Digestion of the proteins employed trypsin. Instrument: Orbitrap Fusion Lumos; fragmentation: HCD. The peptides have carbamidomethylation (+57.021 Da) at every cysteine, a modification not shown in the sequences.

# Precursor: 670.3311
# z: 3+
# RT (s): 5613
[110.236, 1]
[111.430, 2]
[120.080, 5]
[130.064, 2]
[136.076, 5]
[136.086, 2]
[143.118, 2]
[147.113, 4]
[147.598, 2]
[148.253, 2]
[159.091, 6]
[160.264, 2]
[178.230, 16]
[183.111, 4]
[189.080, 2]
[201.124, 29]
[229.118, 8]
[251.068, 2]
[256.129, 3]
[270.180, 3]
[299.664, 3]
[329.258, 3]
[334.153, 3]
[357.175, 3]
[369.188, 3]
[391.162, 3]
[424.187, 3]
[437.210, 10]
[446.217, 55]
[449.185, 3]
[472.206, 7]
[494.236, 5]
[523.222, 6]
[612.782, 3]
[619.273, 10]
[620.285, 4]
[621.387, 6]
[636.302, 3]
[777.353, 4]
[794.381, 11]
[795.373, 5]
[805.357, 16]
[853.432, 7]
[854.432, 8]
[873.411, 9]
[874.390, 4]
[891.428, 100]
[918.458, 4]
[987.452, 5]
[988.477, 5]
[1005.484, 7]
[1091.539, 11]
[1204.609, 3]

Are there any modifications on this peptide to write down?
No reportable modification.

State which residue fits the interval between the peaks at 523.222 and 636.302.
The residue mass of leucine or isoleucine (L/I) is 113.084, which matches the gap of 113.080.

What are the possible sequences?
DIQDFWISLPGTLCSEK (99%)

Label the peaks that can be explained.
147.113 y1 +K | 523.222 y4 +CSE | 636.302 y5 +L | 794.381 y7 +GT | 891.428 y8 +P | 446.217 y8++ | 1091.539 y10 +SL | 1204.609 y11 +I | 229.118 b2 +DI | 357.175 b3 +Q | 472.206 b4 +D | 619.273 b5 +F | 805.357 b6 +W | 1005.484 b8 +IS | 777.353 y7-NH3 | 873.411 y8-H2O | 874.390 y8-NH3 | 437.210 y8-H2O++ | 494.236 y9-NH3++ | 987.452 b8-H2O | 201.124 a2 | 256.129 int PGT | 391.162 int QDF | 449.185 int DFW | 120.080 Imm-F | 159.091 Imm-W